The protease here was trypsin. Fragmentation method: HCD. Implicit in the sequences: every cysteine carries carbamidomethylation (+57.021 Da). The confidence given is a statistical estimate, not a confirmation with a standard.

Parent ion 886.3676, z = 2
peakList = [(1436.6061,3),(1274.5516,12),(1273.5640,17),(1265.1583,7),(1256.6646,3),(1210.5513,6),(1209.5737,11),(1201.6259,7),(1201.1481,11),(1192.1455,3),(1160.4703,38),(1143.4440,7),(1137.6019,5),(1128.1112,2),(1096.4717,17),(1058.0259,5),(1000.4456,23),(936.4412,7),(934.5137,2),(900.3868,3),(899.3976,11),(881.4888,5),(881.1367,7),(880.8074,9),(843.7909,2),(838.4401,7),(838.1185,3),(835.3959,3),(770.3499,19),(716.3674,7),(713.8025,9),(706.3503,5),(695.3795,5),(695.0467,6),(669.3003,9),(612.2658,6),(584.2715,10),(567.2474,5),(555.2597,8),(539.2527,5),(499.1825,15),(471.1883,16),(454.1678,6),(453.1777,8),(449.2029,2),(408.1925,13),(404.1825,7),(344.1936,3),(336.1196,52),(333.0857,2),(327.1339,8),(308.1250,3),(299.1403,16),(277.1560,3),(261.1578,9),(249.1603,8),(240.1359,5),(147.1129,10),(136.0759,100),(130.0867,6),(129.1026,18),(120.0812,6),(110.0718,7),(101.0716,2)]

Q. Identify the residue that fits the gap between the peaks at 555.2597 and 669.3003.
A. The gap is 114.0406, which matches asparagine (N), residue mass 114.0429.

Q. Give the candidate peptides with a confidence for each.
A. GDYYLCTETNFM[+15.9949]NK
Match probability: 0.99
Also possible: none found

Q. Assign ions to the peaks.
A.
  147.1129 y1
  261.1578 y2
  408.1925 y3
  555.2597 y4
  669.3003 y5
  770.3499 y6
  899.3976 y7
  1000.4456 y8
  1160.4703 y9
  1273.5640 y10
  1436.6061 y11
  336.1196 b3
  499.1825 b4
  612.2658 b5
  129.1026 y1-H2O
  130.0867 y1-NH3
  344.1936 y3-CH4SO
  706.3503 y6-CH4SO
  835.3959 y7-CH4SO
  936.4412 y8-CH4SO
  1096.4717 y9-CH4SO
  1143.4440 y9-NH3
  308.1250 a3
  471.1883 a4
  584.2715 a5
  249.1603 internal YL-CO
  277.1560 internal YL
  299.1403 internal YY-CO
  327.1339 internal YY
  120.0812 Imm-F
  136.0759 Imm-Y

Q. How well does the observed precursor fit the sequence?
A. The deviation from the calculated m/z of 886.3687 is -1.3 ppm.